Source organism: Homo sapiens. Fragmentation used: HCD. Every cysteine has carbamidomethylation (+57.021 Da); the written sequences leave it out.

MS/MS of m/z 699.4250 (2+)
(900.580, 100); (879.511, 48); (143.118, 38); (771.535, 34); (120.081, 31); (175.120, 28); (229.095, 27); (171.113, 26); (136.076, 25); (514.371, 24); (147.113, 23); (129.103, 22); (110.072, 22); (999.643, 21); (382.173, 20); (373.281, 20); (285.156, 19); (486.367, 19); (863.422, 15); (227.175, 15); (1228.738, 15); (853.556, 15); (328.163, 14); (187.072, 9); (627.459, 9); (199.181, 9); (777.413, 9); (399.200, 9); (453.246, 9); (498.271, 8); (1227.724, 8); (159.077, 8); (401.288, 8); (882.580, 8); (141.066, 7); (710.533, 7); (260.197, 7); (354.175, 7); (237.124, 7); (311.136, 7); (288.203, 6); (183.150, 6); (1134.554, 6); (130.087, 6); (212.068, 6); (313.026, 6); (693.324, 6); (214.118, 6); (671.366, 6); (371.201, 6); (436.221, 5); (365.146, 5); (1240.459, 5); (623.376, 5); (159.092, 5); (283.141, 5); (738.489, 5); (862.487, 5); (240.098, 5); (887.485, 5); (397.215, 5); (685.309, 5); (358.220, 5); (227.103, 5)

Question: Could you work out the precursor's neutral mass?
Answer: 1396.835 Da, calculated as (m/z − 1.00728) × 2.

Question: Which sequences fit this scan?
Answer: AVNNVEATLLLLK
Conf.: 0.99

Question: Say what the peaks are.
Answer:
m/z 129.103: y1-H2O
m/z 130.087: y1-NH3
m/z 143.118: a2
m/z 147.113: y1
m/z 171.113: b2
m/z 199.181: int. LL-CO
m/z 214.118: int. VN
m/z 227.175: int. LL
m/z 229.095: int. NN
m/z 260.197: y2
m/z 285.156: b3
m/z 328.163: int. VNN
m/z 373.281: y3
m/z 382.173: b4-NH3
m/z 399.200: b4
m/z 486.367: y4
m/z 498.271: b5
m/z 771.535: y7
m/z 900.580: y8
m/z 999.643: y9
m/z 1227.724: y11